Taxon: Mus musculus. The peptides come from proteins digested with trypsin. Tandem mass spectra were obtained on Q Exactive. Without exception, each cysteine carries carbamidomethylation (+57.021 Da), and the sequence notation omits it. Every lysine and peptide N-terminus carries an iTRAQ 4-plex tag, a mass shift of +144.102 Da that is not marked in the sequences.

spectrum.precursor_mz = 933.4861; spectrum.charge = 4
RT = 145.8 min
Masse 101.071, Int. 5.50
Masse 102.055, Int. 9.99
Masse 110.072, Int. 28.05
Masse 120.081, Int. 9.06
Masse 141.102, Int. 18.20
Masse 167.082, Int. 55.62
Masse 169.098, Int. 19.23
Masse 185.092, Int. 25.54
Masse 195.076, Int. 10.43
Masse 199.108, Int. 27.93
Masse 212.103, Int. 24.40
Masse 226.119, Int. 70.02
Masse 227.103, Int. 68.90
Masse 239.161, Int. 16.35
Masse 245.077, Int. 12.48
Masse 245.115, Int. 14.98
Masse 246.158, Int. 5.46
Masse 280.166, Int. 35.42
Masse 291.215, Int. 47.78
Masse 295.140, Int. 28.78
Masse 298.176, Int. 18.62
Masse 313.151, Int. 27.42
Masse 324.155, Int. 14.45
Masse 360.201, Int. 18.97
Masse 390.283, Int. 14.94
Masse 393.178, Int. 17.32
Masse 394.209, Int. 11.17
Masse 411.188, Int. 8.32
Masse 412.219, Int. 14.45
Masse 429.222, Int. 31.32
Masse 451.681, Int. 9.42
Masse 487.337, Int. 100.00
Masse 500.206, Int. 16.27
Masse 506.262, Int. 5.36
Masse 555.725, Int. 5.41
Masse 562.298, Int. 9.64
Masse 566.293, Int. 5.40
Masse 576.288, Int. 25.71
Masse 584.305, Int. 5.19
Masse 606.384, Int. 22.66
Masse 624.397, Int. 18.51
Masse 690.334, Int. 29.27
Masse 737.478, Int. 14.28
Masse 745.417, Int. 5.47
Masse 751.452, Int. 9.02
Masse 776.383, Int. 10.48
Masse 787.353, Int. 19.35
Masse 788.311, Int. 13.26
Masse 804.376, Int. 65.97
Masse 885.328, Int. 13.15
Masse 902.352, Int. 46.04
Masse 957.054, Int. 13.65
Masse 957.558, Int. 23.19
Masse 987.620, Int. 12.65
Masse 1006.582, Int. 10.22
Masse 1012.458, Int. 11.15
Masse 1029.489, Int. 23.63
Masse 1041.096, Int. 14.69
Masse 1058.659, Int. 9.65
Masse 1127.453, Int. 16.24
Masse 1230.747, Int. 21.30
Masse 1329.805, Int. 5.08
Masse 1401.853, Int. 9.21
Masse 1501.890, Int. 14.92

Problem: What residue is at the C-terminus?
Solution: Lysine (K).

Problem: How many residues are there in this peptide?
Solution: It contains 32 residues.

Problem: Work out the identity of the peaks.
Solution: 291.215: y1 +K; 390.283: y2 +V; 487.337: y3 +P; 624.397: y4 +H; 737.478: y5 +L; 987.620: y7 +HI; 1058.659: y8 +A; 1230.747: y10 +TA; 1329.805: y11 +V; 1501.890: y13 +TA; 751.452: y13^2; 957.054: y17^2; 1041.096: y19^2 +PA; 246.158: b1 +T; 360.201: b2 +N; 788.311: b5 +S[+79.9663]FN; 902.352: b6 +N; 1127.453: b8 +PQ; 606.384: y4-H2O; 429.222: b3-H3PO4; 576.288: b4-H3PO4; 690.334: b5-H3PO4; 804.376: b6-H3PO4; 885.328: b6-NH3; 1029.489: b8-H3PO4; 141.102: internal PA-CO; 167.082: internal PS-H2O; 169.098: internal PA; 185.092: internal PS; 199.108: internal PE-CO; 212.103: internal NP; 226.119: internal PQ; 227.103: internal PE; 280.166: internal PSL-H2O; 295.140: internal PNT-H2O; 298.176: internal PSL; 313.151: internal PNT; 324.155: internal PEP; 411.188: internal PEPS; 412.219: internal PNTV; 584.305: internal PNTVTA; 101.071: Imm-Q; 102.055: Imm-E; 110.072: Imm-H; 120.081: Imm-F; 957.558: y17^2 M+1

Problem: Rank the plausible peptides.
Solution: TNS[+79.9663]FNNPQPEPSLPAPNTVTAVTAAHILHPVK, 99%

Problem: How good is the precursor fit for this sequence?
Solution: Error +0.8 ppm vs. calculated m/z 933.4854.

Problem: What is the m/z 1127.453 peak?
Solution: The signal at m/z 1127.453 is annotated b8: the first 8 residues (TNSFNNPQ), charge 1+.